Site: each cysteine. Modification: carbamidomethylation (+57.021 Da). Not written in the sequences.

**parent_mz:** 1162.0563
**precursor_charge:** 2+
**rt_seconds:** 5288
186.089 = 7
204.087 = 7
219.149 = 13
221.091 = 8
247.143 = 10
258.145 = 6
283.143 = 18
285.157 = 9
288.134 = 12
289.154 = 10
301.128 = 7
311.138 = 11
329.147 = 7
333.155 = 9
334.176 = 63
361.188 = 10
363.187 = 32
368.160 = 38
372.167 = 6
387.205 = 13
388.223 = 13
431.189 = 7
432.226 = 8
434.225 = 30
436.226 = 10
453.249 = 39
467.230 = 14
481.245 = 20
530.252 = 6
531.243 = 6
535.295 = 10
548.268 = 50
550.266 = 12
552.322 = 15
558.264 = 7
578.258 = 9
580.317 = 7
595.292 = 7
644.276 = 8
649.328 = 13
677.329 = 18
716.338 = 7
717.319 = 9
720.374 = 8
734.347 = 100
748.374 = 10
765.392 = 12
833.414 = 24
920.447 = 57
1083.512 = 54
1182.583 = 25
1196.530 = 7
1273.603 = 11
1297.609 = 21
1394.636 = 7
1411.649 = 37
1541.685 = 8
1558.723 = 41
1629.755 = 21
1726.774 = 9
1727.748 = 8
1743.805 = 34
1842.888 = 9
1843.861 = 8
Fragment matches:
- 186.089: internal NA
- 219.149: internal FV-CO
- 221.091: internal GY
- 247.143: internal FV
- 258.145: y2-H2O
- 283.143: internal YF-CO
- 285.157: internal VNA
- 301.128: internal WN
- 311.138: internal YF
- 329.147: internal NDV
- 333.155: internal NAF
- 334.176: b3
- 361.188: internal FVN
- 363.187: y3
- 368.160: internal GYF
- 372.167: internal WNA
- 432.226: internal FVNA
- 434.225: y4
- 453.249: a4
- 467.230: internal GYFV
- 481.245: b4
- 530.252: y5-H2O
- 531.243: y5-NH3
- 548.268: y5
- 552.322: a5
- 580.317: b5
- 677.329: b6-NH3
- 716.338: y6-H2O
- 717.319: y6-NH3
- 734.347: y6
- 748.374: b7-NH3
- 765.392: b7
- 833.414: y7
- 920.447: y8
- 1083.512: y9
- 1182.583: y10
- 1297.609: y11
- 1394.636: y12-NH3
- 1411.649: y12
- 1541.685: y13-NH3
- 1558.723: y13
- 1629.755: y14
- 1726.774: y15-NH3
- 1743.805: y15
Top hit: LGYFVNAFNDVYSVWNASEK
P(correct): 99%
PTMs: none | Theoretical neutral mass: 2322.0957 Da | Error: +1.0 ppm | Intensity explained: 83% | Cleavages seen: 15 of 19 | Taxon: Dreissena polymorpha | Residues the ladder does not order: L1-Y3, S18-K20

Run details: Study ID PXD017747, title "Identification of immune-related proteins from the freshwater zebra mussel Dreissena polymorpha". This sample is of Dreissena polymorpha origin. enzyme=trypsin. These spectra were measured on Q Exactive HF.